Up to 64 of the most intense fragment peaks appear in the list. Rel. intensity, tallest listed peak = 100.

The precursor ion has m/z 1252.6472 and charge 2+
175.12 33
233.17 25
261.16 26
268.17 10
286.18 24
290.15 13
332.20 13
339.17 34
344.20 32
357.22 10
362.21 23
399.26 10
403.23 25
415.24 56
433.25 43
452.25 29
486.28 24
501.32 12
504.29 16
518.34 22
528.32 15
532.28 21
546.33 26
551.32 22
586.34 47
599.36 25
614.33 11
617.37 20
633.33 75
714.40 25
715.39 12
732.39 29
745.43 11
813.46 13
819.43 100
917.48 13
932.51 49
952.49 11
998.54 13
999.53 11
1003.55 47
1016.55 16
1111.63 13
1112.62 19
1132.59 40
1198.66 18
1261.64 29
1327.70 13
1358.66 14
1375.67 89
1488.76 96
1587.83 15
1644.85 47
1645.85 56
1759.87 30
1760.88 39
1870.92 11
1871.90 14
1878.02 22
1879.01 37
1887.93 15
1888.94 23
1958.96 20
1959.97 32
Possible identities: {"FLTALAQDGVINEEALSVTELDR": 0.99}
PTMs: none; Chemical formula: C109H178N28O39; Monoisotopic mass: 2503.2806 Da; Matched intensity: 79%; Source protein: Programmed cell death 6-interacting protein (PDCD6IP, Q8WUM4); Taxon: Homo sapiens; Order taken from the database: F1-L2
Identified fragments:
  175.12 y1
  233.17 a2
  261.16 b2
  268.17 int. LTA-H2O
  286.18 int. LTA
  290.15 y2
  344.20 b3-H2O
  357.22 int. TALA
  362.21 b3
  399.26 int. LTAL
  403.23 y3
  415.24 b4-H2O
  433.25 b4
  518.34 a5
  528.32 b5-H2O
  532.28 y4
  546.33 b5
  599.36 b6-H2O
  617.37 b6
  633.33 y5
  732.39 y6
  745.43 b7
  819.43 y7
  917.48 b9
  932.51 y8
  998.54 b10-H2O
  999.53 b10-NH3
  1003.55 y9
  1016.55 b10
  1111.63 b11-H2O
  1112.62 b11-NH3
  1132.59 y10
  1261.64 y11
  1358.66 y12-NH3
  1375.67 y12
  1488.76 y13
  1587.83 y14
  1644.85 y15
  1645.85 y15+i
  1759.87 y16
  1760.88 y16+i
  1870.92 y17-NH3
  1887.93 y17
  1888.94 y17+i
  1958.96 y18
  1959.97 y18+i

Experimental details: This one is from Homo sapiens. The digest was prepared with trypsin. Spectra were acquired by HCD fragmentation.